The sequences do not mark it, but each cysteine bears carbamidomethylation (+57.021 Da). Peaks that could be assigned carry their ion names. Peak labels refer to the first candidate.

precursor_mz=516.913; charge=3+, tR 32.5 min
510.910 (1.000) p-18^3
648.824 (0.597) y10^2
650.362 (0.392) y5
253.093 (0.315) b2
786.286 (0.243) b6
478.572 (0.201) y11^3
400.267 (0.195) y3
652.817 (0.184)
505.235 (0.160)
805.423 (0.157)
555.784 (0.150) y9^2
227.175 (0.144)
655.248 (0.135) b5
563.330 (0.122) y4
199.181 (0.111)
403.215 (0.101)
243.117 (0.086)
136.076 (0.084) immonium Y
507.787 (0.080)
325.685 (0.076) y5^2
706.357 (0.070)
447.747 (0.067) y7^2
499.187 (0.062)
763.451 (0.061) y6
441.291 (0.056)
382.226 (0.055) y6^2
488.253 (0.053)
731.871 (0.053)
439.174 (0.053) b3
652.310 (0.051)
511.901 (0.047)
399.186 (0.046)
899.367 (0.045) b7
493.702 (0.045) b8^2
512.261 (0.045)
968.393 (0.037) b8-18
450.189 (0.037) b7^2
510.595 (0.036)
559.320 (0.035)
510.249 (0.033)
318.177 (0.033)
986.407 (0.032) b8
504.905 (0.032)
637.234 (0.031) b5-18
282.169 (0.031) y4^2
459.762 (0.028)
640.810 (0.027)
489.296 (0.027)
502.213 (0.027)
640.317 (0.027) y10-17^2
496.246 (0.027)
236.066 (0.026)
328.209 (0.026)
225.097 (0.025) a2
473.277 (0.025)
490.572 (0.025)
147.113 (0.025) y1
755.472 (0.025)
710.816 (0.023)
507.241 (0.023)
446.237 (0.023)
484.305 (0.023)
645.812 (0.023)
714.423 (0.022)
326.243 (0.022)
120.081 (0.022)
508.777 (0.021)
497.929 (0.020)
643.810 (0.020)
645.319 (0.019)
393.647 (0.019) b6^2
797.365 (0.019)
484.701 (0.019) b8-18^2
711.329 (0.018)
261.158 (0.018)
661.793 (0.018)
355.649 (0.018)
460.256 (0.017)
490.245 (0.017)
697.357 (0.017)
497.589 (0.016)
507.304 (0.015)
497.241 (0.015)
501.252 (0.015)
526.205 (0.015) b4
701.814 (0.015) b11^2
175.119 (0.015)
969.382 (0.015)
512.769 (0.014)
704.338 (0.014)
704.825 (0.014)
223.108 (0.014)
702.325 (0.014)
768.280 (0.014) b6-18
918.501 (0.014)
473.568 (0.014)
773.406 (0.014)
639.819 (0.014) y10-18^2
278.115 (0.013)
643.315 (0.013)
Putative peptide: DHWSEMLSYPRK
Conf.: 99%
Other candidates: nothing close
Modifications: none | Calculated mass: 1547.7191 Da | Matched intensity: 62% | Backbone bonds with an ion: 10 of 11 | Observed mass: 1547.717 Da

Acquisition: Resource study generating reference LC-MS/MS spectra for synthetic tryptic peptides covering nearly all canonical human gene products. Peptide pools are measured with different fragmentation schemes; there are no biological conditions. Recorded for this sample: run type: standard. Fragment ions were generated by HCD. Origin: chemical peptide synthesis.